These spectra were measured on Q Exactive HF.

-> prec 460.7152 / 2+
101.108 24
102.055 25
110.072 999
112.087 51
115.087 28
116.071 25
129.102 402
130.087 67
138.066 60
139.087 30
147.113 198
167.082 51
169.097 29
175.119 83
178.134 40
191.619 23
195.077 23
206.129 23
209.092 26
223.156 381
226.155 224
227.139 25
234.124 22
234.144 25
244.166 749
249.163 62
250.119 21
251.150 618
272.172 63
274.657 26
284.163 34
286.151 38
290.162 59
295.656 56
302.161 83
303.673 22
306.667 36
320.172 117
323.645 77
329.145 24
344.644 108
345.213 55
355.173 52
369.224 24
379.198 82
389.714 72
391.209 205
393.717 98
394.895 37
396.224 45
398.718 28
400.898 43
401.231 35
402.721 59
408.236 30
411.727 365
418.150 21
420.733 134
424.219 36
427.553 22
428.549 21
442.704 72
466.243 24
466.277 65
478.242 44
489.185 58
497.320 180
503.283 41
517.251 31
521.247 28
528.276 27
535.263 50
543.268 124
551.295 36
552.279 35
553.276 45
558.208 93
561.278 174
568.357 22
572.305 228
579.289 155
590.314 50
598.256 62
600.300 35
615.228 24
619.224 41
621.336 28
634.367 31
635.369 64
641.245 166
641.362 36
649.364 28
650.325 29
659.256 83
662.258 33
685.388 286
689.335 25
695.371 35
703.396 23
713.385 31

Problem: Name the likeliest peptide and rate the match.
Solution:
  HLS[+79.9663]ASTPK (0.90)

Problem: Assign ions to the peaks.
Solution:
| m/z | ion |
|---|---|
| 147.113 | y1 |
| 244.166 | y2 |
| 345.213 | y3 |
| 503.283 | y5 |
| 251.150 | b2 |
| 418.150 | b3 |
| 489.185 | b4 |
| 129.102 | y1-H2O |
| 130.087 | y1-NH3 |
| 226.155 | y2-H2O |
| 227.139 | y2-NH3 |
| 572.305 | y6-H3PO4 |
| 685.388 | y7-H3PO4 |
| 320.172 | b3-H3PO4 |
| 391.209 | b4-H3PO4 |
| 478.242 | b5-H3PO4 |
| 558.208 | b5-H2O |
| 579.289 | b6-H3PO4 |
| 659.256 | b6-H2O |
| 223.156 | a2 |
| 411.727 | parent-H3PO4²⁺ |
| 101.108 | imm. K |
| 110.072 | imm. H |

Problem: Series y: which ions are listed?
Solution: y1, y2, y3 and y5.

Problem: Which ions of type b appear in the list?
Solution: b2, b3 and b4.